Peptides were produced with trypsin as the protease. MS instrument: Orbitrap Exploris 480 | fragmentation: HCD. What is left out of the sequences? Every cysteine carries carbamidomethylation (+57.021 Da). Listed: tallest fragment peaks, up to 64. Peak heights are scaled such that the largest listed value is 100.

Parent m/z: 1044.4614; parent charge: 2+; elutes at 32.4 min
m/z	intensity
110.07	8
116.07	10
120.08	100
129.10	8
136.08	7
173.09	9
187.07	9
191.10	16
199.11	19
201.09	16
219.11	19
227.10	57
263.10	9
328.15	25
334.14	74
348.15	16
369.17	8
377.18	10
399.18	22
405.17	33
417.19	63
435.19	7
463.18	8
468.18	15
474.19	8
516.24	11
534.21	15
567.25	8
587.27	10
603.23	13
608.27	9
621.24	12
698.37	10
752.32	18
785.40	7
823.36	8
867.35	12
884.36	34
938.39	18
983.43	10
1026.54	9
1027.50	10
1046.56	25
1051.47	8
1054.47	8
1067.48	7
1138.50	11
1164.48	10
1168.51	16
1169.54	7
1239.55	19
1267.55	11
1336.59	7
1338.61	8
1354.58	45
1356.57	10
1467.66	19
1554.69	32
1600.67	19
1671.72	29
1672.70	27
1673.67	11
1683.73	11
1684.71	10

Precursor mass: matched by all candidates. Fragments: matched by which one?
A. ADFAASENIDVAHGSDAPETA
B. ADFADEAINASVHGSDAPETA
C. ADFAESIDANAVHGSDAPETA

Choice C, ADFAESIDANAVHGSDAPETA. Count of matched b and y ions: 10 for A, 10 for B and 18 for C.

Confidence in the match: 99%
Fragment annotation: immonium F at 120.08; b3 at 334.14; y4 at 417.19; int(PE) at 227.10; y14 at 1354.58; y9 at 884.36; b4 at 405.17; y16 at 1554.69; b17 at 1671.72; int(PET) at 328.15; y4-H2O at 399.18; b16 at 1600.67; y15 at 1467.66; int(FA) at 219.11; y13 at 1239.55; int(PE-CO) at 199.11; y2 at 191.10; y12 at 1168.51; int(AE) at 201.09; int(FAE) at 348.15; b5 at 534.21; b6-H2O at 603.23; b6 at 621.24; y17 at 1683.73; y10 at 983.43; a4 at 377.18; b2 at 187.07; int(DF) at 263.10; y2-H2O at 173.09; int(DFAE) at 463.18; immonium H at 110.07; y11 at 1054.47